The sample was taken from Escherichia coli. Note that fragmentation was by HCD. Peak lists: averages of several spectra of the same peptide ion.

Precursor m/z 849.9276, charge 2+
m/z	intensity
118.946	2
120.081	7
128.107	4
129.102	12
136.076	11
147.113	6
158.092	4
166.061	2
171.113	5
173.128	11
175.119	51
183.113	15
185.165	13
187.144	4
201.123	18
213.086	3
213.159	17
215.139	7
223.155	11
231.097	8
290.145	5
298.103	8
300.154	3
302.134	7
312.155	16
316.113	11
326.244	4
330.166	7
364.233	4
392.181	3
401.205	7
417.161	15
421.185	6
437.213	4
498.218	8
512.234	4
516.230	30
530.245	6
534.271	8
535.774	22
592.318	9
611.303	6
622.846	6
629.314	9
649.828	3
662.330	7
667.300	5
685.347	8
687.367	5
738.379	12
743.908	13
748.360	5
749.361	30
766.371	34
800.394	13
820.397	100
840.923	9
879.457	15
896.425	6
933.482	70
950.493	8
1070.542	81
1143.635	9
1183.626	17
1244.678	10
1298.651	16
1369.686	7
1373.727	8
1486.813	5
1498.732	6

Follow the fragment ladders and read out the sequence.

Precursor record: m/z 849.9276 | charge 2+ | neutral mass 1697.841 Da.

y fragments, read from the C-terminus, starting with one water and one proton (19.018):
y1 175.119: +156.101 = R
y2 290.145: +115.026 = D
y3 421.185: +131.040 = M
y4 534.271: +113.086 = L/I
y5 662.330: +128.059 = Q
y6 749.361: +87.031 = S
y7 820.397: +71.036 = A
y8 933.482: +113.085 = L/I
y9 1070.542: +137.060 = H
y10 1183.626: +113.084 = L/I
y11 1298.651: +115.025 = D
y12 1369.686: +71.035 = A
y13 1498.732: +129.046 = E
MH+ minus the last y ion: 200.12 = a gap, perhaps L/I + S, or T + V

For the b series, read from the N-terminus and start from a proton (1.007):
b2 201.123: +200.116 = a gap, perhaps L/I + S, or T + V
b3 330.166: +129.043 = E
b4 401.205: +71.039 = A
b5 516.230: +115.025 = D
b6 629.314: +113.084 = L/I
b7 766.371: +137.057 = H
b8 879.457: +113.086 = L/I
b9 950.493: +71.036 = A

So far the sequence reads [200.116 Da]EADLHLASQLMDR, with masses in place of the unread parts. Read L as L or I.

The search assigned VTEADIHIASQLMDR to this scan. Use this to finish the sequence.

The gap of 200.116 is VT, calculated 200.116.
Total: 1697.841 Da calculated, 1697.841 Da from the precursor.

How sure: 99%
Assigned peaks: {"y1-NH3+": 158.092, "a2+": 173.128, "y1+": 175.119, "b2-H2O+": 183.113, "b2+": 201.123, "TE-H2O internal": 213.086, "TE internal": 231.097, "y2+": 290.145, "EAD-H2O internal": 298.103, "ADI internal": 300.154, "TEA internal": 302.134, "b3-H2O+": 312.155, "EAD internal": 316.113, "b3+": 330.166, "IHI internal": 364.233, "b4+": 401.205, "TEAD internal": 417.161, "y3+": 421.185, "ADIH internal": 437.213, "b5-H2O+": 498.218, "b5+": 516.230, "y4+": 534.271, "y9++": 535.774, "y10++": 592.318, "b6-H2O+": 611.303, "b6+": 629.314, "y11++": 649.828, "y5+": 662.330, "y12++": 685.347, "a7+": 738.379, "b7-H2O+": 748.360, "y6+": 749.361, "b7+": 766.371, "y14++": 800.394, "y7+": 820.397, "p-H2O++": 840.923, "b8+": 879.457, "y8+": 933.482, "b9+": 950.493, "y9+": 1070.542, "y10+": 1183.626, "y11+": 1298.651, "y12+": 1369.686, "y13+": 1498.732}